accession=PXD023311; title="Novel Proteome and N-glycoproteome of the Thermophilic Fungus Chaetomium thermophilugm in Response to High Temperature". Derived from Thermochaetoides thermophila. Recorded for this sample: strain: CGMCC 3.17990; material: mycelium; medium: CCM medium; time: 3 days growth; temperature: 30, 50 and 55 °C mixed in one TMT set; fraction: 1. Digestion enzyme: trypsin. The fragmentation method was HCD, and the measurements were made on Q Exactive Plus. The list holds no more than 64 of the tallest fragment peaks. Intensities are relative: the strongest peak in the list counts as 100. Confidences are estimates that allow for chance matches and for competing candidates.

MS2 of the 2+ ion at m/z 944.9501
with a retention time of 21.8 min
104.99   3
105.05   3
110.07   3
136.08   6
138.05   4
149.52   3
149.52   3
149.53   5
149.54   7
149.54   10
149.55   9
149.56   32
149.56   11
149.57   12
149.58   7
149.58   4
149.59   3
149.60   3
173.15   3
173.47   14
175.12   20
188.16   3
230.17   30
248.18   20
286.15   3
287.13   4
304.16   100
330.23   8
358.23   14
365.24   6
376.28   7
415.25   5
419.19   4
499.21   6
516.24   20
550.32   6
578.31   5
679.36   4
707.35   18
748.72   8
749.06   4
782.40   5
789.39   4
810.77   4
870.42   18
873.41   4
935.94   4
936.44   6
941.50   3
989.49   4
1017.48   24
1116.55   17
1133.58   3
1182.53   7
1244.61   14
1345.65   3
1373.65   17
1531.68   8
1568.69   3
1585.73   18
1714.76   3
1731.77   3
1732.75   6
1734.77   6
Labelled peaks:
* 136.08 = imm. Y
* 175.12 = y1
* 230.17 = intact tag
* 286.15 = y2-H2O
* 287.13 = y2-NH3
* 304.16 = y2
* 330.23 = a1
* 358.23 = b1
* 415.25 = b2
* 419.19 = y3
* 499.21 = y4-NH3
* 516.24 = y4
* 550.32 = a3
* 578.31 = b3
* 679.36 = a4
* 707.35 = b4
* 870.42 = b5
* 935.94 = precursor-H2O 2+
* 936.44 = precursor-NH3 2+
* 989.49 = a6
* 1017.48 = b6
* 1116.55 = b7
* 1182.53 = y9
* 1244.61 = b8
* 1373.65 = b9
* 1531.68 = y12
* 1585.73 = b11
* 1714.76 = b12
Candidate: [+229.1629]-QGYEYFVQEPN[+0.9840]ER
How sure: 99%
Molecular formula: C82[13C]4H122N19[15N]O28; Error: +0.8 ppm; Intensity explained: 63%; Bond coverage: 12 of 12; From protein: NADH dehydrogenase [ubiquinone] iron-sulfur protein 4, mitochondrial (CTHT_0039340, G0S3Y7); Residues: 174-186; Protein's organism: Chaetomium thermophilum; Order taken from the database: none